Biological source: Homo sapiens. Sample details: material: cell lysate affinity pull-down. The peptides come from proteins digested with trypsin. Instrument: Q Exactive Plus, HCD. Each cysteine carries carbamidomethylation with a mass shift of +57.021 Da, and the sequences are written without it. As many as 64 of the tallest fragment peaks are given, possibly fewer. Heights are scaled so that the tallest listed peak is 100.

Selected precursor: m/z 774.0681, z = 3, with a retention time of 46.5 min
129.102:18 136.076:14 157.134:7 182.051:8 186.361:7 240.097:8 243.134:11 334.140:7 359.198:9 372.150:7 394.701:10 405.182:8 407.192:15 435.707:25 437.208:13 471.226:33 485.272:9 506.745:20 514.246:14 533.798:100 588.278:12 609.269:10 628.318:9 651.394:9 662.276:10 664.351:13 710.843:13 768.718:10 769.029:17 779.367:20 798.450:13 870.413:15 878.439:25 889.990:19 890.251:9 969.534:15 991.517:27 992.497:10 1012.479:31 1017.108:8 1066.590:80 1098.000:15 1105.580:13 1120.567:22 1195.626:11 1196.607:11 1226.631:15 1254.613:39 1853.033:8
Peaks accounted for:
359.198 y(3)+ +PSR
969.534 y(9)+
485.272 y(9)++
1066.590 y(10)+ +P
533.798 y(10)++
1195.626 y(11)+ +E
588.278 b(6)+
407.192 b(9)++ +PGA
870.413 b(10)+ +G
435.707 b(10)++
471.226 b(11)++ +A
1012.479 b(12)+ +A
506.745 b(12)++
1254.613 b(14)+ +LE
243.134 internal-LE
Candidate peptides:
- RADTSGPGAGAALEPPASLLEPSR	90%
Elemental formula: C98H162N30O35; Precursor error: +0.3 ppm; Intensity explained: 50%; Cleavages seen: 9 of 23; From protein: Protein phosphatase Slingshot homolog 1 (SSH1, Q8WYL5); Residues: 722-745; Order taken from the database: R1-G6, P7-A9, P16-E21, P22-R24